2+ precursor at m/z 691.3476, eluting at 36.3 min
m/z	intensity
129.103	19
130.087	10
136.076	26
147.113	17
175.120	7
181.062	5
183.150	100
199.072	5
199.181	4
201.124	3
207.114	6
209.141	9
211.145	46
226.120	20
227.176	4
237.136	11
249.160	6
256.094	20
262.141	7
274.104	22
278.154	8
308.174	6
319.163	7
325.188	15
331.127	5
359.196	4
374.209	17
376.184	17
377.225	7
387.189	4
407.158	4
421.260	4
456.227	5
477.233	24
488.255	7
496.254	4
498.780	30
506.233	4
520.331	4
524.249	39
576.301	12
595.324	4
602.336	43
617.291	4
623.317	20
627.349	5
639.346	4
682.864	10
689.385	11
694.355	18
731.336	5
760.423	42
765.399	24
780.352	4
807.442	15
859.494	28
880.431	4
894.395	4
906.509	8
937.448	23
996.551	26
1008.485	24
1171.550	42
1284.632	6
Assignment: PIYAGDYPQVMK
Confidence in the match: very strong
Next best: none found
Modifications: none | Cleavages seen: 10 of 11 | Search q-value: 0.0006 | Protein's organism: Homo sapiens | Termini: one end was not made by the enzyme
Interpreted peaks: 147.113 (y1), 278.154 (y2), 377.225 (y3), 602.336 (y5), 765.399 (y6), 880.431 (y7), 937.448 (y8), 1008.485 (y9), 1171.550 (y10), 1284.632 (y11), 211.145 (b2), 374.209 (b3), 617.291 (b6), 780.352 (b7), 129.103 (y1-H2O), 130.087 (y1-NH3), 488.255 (y4-NH3), 183.150 (a2), 226.120 (int. PQ), 325.188 (int. PQV), 407.158 (int. YAGD), 456.227 (int. PQVM), 136.076 (imm Y)

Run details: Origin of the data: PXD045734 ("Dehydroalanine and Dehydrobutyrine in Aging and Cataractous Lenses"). Sampled organism(s): Homo sapiens. Sample details: material: lens fiber cells; extract: urea-insoluble fraction; lens region: outer nucleus. The peptides come from proteins digested with trypsin. Precursors were fragmented using HCD; instrument: Q Exactive.